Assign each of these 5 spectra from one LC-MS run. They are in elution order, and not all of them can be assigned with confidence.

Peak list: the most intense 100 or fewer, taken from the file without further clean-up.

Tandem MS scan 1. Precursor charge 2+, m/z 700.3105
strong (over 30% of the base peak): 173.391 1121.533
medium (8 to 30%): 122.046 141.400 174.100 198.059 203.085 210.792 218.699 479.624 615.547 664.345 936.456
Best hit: MM[Oxidation]ANSNAASISMR (55%); M[Oxidation]MANSNAASISMR (35%)
The doubt is over which residue is modified.
Organism: Ferrimicrobium acidiphilum
Ions assigned for the leading candidate: 664.345 [y6], 936.456 [y9], 1121.533 [y11]

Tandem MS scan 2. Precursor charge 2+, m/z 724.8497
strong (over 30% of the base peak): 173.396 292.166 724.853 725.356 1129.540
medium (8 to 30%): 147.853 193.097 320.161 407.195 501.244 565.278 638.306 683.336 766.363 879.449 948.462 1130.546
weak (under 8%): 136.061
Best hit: [Carbamidomethyl]-YVSYLQHPNDR (60%)
Ions assigned: 501.244 [y4], 638.306 [y5], 766.363 [y6], 879.449 [y7], 1129.540 [y9], 565.278 [y9++], 320.161 [b2], 407.195 [b3], 683.336 [b5], 948.462 [b7], 193.097 [a1], 292.166 [a2], 724.853 [prec++], 725.356 [prec++ M+1], 1130.546 [y9 M+1]

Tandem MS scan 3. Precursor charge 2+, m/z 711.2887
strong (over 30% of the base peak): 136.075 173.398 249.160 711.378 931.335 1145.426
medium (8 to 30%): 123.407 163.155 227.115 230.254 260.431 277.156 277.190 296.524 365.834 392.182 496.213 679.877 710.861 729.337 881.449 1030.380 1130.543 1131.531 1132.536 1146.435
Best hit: YLDVDDTEDEHA (80%)
Ions assigned: 227.115 [y2], 931.335 [y8], 1145.426 [y10], 277.156 [b2], 392.182 [b3], 249.160 [a2], 136.075 [immonium Y], 1146.435 [y10 M+1]

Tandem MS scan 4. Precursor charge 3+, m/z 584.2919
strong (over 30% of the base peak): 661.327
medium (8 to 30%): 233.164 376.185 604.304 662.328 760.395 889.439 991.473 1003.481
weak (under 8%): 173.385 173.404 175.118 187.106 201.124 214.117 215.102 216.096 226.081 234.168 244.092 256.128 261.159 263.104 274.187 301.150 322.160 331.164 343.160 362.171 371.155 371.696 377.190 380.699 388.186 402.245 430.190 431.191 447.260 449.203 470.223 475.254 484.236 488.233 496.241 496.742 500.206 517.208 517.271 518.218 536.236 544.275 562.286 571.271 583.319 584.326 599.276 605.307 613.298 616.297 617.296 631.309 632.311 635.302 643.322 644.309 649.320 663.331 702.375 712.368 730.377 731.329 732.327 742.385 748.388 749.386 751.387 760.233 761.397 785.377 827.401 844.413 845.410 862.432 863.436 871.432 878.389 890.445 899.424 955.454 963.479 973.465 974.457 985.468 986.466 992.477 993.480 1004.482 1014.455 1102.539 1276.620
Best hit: IFDVSSVNQ[Deamidated]VGSDQVR (99%)
Elemental formula: C74H119N21O28
Monoisotopic mass: 1749.8533 Da
Mass error: +0.3 ppm
Backbone bonds with an ion: 14 of 15
Organism: Ferrimicrobium acidiphilum
Ions assigned: 175.118 [y1], 274.187 [y2], 402.245 [y3], 517.271 [y4], 604.304 [y5], 661.327 [y6], 331.164 [y6++], 760.395 [y7], 380.699 [y7++], 889.439 [y8], 1003.481 [y9], 1102.539 [y10], 1276.620 [y12], 261.159 [b2], 376.185 [b3], 475.254 [b4], 562.286 [b5], 649.320 [b6], 748.388 [b7], 862.432 [b8], 991.473 [b9], 643.322 [y6-H2O], 322.160 [y6-H2O++], 742.385 [y7-H2O], 371.696 [y7-H2O++], 871.432 [y8-H2O], 985.468 [y9-H2O], 544.275 [b5-H2O], 631.309 [b6-H2O], 730.377 [b7-H2O], 844.413 [b8-H2O], 973.465 [b9-H2O], 233.164 [a2], 447.260 [a4], 963.479 [a9], 187.106 [internal VS], 214.117 [internal VN], 215.102 [internal DV], 216.096 [internal NQ[Deamidated]-CO], 244.092 [internal NQ[Deamidated]], 263.104 [internal FD], 301.150 [internal SVN], 343.160 [internal VNQ[Deamidated]], 362.171 [internal FDV], 430.190 [internal SVNQ[Deamidated]], 449.203 [internal FDVS], 234.168 [a2 M+1], 377.190 [b3 M+1], 605.307 [y5 M+1], 632.311 [b6-H2O M+1], 662.328 [y6 M+1], 663.331 [y6 M+2], 749.386 [b7 M+1], 761.397 [y7 M+1], 845.410 [b8-H2O M+1], 863.436 [b8 M+1], 890.445 [y8 M+1], 992.477 [b9 M+1], 993.480 [b9 M+2], 1004.482 [y9 M+1]

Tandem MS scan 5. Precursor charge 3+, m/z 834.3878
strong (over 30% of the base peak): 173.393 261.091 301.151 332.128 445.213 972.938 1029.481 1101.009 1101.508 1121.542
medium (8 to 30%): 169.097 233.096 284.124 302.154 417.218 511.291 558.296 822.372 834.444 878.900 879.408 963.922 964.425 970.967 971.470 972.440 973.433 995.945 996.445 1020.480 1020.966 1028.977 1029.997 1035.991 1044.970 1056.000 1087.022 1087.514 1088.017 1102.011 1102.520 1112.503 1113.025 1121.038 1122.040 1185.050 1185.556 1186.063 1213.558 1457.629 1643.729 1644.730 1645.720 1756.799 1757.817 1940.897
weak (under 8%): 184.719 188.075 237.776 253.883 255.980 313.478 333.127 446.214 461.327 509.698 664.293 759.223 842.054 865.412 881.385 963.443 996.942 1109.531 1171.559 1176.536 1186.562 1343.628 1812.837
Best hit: MEAIIWDEGMGDKFHTEPIPAN (90%)
Elemental formula: C111H165N27O35S2
Monoisotopic mass: 2500.1403 Da
Mass error: +0.5 ppm
Backbone bonds with an ion: 8 of 21
Organism: Ferrimicrobium acidiphilum
Termini: one end was not made by the enzyme
Ions assigned: 301.151 [y3], 511.291 [y5], 972.440 [y17++], 1028.977 [y18++], 1121.038 [y20++], 1185.556 [y21++], 261.091 [b2], 332.128 [b3], 445.213 [b4], 558.296 [b5], 995.945 [b17++], 1101.009 [b19++], 1185.050 [b21++], 284.124 [y3-NH3], 963.443 [y17-H2O++], 963.922 [y17-NH3++], 1176.536 [b21-NH3++], 233.096 [a2], 417.218 [a4], 169.097 [internal PA], 302.154 [y3 M+1], 446.214 [b4 M+1], 964.425 [y17-NH3++ M+1], 972.938 [y17++ M+1], 973.433 [y17++ M+2], 1029.481 [y18++ M+1], 1101.508 [b19++ M+1], 1102.011 [b19++ M+2], 1102.520 [b19++ M+3], 1121.542 [y20++ M+1], 1122.040 [y20++ M+2], 1186.063 [y21++ M+1], 1186.562 [y21++ M+2]

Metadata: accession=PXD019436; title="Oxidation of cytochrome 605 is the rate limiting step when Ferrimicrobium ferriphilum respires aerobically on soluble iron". Source organism: Ferrimicrobium acidiphilum DSM 19497. Sample details: run type: fraction series; strain: DSM 19497; material: cells; fraction: basic reverse phase fraction 09. Digested with trypsin. Measured on Orbitrap Fusion (HCD).